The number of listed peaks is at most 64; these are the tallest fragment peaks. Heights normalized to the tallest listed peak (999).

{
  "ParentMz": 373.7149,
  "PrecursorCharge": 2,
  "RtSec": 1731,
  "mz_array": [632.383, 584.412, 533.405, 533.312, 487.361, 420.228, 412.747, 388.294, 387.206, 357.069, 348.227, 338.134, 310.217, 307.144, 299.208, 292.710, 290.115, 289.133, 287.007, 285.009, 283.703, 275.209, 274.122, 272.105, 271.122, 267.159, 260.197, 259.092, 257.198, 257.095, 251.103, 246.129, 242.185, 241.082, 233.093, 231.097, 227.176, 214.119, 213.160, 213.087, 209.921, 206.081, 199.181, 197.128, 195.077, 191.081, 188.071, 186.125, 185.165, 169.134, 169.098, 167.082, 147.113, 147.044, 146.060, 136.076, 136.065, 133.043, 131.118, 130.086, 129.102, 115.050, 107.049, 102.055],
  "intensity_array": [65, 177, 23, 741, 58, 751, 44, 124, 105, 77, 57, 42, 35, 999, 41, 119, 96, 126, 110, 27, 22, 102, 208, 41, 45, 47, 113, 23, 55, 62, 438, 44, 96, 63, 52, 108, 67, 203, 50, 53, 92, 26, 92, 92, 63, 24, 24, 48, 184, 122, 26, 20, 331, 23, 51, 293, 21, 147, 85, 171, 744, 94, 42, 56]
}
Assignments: 147.113 = y(1) +K; 307.144 = y(2) +C[Carbamidomethyl]; 420.228 = y(3) +L; 533.312 = y(4) +I; 267.159 = y(4)²⁺; 632.383 = y(5) +V; 115.050 = b(2) +GG; 214.119 = b(3) +V; 129.102 = y(1)-H2O; 130.086 = y(1)-NH3; 289.133 = y(2)-H2O; 290.115 = y(2)-NH3; 186.125 = a(3); 185.165 = VI-CO internal; 199.181 = IL-CO internal; 213.160 = VI internal; 227.176 = IL internal; 246.129 = LC[Carbamidomethyl]-CO internal; 274.122 = LC[Carbamidomethyl] internal; 387.206 = ILC[Carbamidomethyl] internal; 133.043 = imm(C(cam))
Peptide: GGVILC[Carbamidomethyl]K [confident, 98%]
Modifications: carbamidomethylation on C6
Matched intensity: 62%
Cleavages seen: 5 of 6
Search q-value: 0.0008
Protein's organism: Clostridioides difficile
Observed mass: 745.415 Da

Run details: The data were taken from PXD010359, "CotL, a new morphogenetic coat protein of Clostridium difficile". The sample comes from Clostridioides difficile 630. The proteins were cleaved with trypsin. Tandem mass spectra were obtained on Q Exactive HF by means of HCD fragmentation.